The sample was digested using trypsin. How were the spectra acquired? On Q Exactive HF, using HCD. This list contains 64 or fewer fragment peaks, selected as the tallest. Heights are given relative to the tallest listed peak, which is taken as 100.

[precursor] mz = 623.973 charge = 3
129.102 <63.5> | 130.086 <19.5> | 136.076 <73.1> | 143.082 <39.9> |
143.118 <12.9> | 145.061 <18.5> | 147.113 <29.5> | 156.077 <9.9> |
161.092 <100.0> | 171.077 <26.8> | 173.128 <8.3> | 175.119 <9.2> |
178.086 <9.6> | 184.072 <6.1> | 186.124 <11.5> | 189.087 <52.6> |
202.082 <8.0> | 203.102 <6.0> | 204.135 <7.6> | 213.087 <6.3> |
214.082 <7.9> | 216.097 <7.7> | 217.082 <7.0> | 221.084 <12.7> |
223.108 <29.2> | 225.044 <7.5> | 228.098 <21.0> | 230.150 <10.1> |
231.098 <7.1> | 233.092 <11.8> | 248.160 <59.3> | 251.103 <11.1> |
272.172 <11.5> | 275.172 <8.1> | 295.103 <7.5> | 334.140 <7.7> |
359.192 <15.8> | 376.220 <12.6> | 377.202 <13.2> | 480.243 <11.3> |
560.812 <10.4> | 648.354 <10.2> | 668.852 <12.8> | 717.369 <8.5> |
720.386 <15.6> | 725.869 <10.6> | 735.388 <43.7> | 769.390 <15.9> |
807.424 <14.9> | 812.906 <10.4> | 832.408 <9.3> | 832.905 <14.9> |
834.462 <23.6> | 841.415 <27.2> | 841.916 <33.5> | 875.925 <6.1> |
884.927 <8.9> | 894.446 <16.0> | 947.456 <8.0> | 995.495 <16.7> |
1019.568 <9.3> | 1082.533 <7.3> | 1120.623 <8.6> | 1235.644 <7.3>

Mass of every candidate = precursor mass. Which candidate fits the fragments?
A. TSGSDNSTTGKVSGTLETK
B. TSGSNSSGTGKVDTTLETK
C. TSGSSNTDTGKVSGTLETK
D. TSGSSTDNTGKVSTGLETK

C

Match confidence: firm
Identified fragments: 161.092 = a2, 129.102 = y1-H2O, 248.160 = y2, 189.087 = b2, 735.388 = y7, 841.916 = y17++ isotope, 147.113 = y1, 841.415 = y17++, 171.077 = b2-H2O, 834.462 = y8, 228.098 = b3-H2O, 130.086 = y1-NH3, 145.061 = int SG, 769.390 = y15++, 359.192 = y3-H2O, 832.905 = y17-NH3++, 377.202 = y3, 668.852 = y13++, 186.124 = int GK, 725.869 = y14++, 812.906 = y16++, 560.812 = y11++, 648.354 = y6, 230.150 = y2-H2O, 1019.568 = y10, 832.408 = y17-H2O++, 884.927 = y18++, 1120.623 = y11, 717.369 = y7-H2O, 202.082 = int SN, 216.097 = int NT, 1235.644 = y12, 231.098 = int ET, 217.082 = int TD, 213.087 = int ET-H2O, 875.925 = y18-H2O++, 184.072 = int SN-H2O, 203.102 = int ET-CO